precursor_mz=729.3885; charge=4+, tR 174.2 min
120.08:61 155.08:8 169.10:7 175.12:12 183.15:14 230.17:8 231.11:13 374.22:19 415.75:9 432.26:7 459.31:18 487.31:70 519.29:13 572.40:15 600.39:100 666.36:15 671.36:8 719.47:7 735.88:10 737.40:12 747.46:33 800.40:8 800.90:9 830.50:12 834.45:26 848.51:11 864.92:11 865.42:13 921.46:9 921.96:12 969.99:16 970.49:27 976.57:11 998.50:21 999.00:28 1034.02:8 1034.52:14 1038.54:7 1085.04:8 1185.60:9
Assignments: 175.12 = y1 +R; 432.26 = y4 +GIS; 519.29 = y5 +S; 666.36 = y6 +F; 737.40 = y7 +A; 834.45 = y8 +P; 1038.54 = y10 +GF; 1185.60 = y11 +F; 671.36 = y12²⁺ +R; 735.88 = y13²⁺ +E; 800.40 = y14²⁺ +E; 864.92 = y15²⁺ +E; 921.46 = y16²⁺ +L; 969.99 = y17²⁺ +P; 998.50 = y18²⁺ +G; 1034.02 = y19²⁺ +A; 374.22 = b2 +(tmt)-GS; 487.31 = b3 +L; 600.39 = b4 +L; 747.46 = b5 +F; 848.51 = b6 +T; 976.57 = b8 +AG; 830.50 = b6-H2O; 459.31 = a3; 572.40 = a4; 719.47 = a5; 155.08 = internal GP; 169.10 = internal PA; 120.08 = imm F; 230.17 = tag ion; 800.90 = y14²⁺ M+1; 865.42 = y15²⁺ M+1; 921.96 = y16²⁺ M+1; 970.49 = y17²⁺ M+1; 999.00 = y18²⁺ M+1; 1034.52 = y19²⁺ M+1
Plausible peptides:
* (tmt)-GSLLFTAGPLEEERFGFPAFSGISR	firm
Mods: a TMT 6/10/11-plex tag on the N-terminus
Error: +0.7 ppm
Explained intensity: 94%
Cleavages seen: 20 of 24
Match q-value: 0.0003
Measured neutral mass: 2913.525 Da

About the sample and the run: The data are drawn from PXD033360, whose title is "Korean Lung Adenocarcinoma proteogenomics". This one is from Homo sapiens. Experimental condition: material: lung tissue; clinical group: never-smoker lung adenocarcinoma without EGFR or ALK alteration; extract: tryptic peptides, high-pH reversed-phase fraction, global proteome; fraction: 18. Enzyme: trypsin. Spectra were acquired by HCD fragmentation; the instrument was Q Exactive.